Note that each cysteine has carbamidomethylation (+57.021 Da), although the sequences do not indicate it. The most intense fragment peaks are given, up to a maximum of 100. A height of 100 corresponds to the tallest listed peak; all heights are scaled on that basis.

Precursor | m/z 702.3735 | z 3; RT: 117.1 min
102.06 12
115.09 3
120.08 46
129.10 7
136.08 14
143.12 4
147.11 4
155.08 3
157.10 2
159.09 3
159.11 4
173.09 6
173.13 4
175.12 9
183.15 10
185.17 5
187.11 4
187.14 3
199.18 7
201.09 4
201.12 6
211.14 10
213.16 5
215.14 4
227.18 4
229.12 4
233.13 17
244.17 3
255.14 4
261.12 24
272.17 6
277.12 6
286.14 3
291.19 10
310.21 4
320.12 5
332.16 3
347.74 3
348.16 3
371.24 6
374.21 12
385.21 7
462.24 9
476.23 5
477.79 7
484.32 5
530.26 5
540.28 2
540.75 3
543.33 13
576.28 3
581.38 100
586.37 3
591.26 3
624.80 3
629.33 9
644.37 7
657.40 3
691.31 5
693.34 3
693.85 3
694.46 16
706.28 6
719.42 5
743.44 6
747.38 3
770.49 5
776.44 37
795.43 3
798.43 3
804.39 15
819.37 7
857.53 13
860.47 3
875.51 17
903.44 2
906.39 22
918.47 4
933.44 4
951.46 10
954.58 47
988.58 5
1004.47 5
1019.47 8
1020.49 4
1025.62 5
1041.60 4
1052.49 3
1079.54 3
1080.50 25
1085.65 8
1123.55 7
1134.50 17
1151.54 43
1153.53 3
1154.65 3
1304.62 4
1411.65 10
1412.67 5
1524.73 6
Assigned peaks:
175.12,y1
272.17,y2
371.24,y3
484.32,y4
581.38,y5
291.19,y5(2+)
694.46,y6
347.74,y6(2+)
857.53,y7
954.58,y8
477.79,y8(2+)
1025.62,y9
1154.65,y10
277.12,b2
691.31,b5
804.39,b6
951.46,b7
476.23,b7(2+)
1080.50,b8
540.75,b8(2+)
1151.54,b9
576.28,b9(2+)
624.80,b10(2+)
1411.65,b11
1524.73,b12
255.14,y2-NH3
933.44,b7-H2O
1134.50,b9-NH3
173.09,int EA-CO
183.15,int LP-CO
185.17,int IV-CO
201.09,int EA
211.14,int LP
213.16,int IV
233.13,int PY-CO
261.12,int PY
310.21,int PIV
332.16,int APY
348.16,int FEA
374.21,int PYL
102.06,E immonium
120.08,F immonium
136.08,Y immonium
Best match: FEREELFEAPYLPIVPR (prob. 0.99)
Modifications: none
Calculated mass: 2104.0993 Da
Precursor mass error: -0.3 ppm
Order taken from the database: F1-E2, R3-E5
Another precursor seems to contribute: FGDPLVGFQGVLR/2 at m/z 702.88, with b3 320.12, b5 530.26, b6 629.33, y6 719.42, y7 776.44, y8 875.51, y10 1085.65

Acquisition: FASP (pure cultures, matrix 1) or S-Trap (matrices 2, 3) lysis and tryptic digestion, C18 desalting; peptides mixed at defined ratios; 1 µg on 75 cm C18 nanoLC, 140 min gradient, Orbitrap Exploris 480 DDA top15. The enzyme used for digestion was trypsin. For these measurements the instrument was Orbitrap Exploris 480 and fragmentation was done by HCD.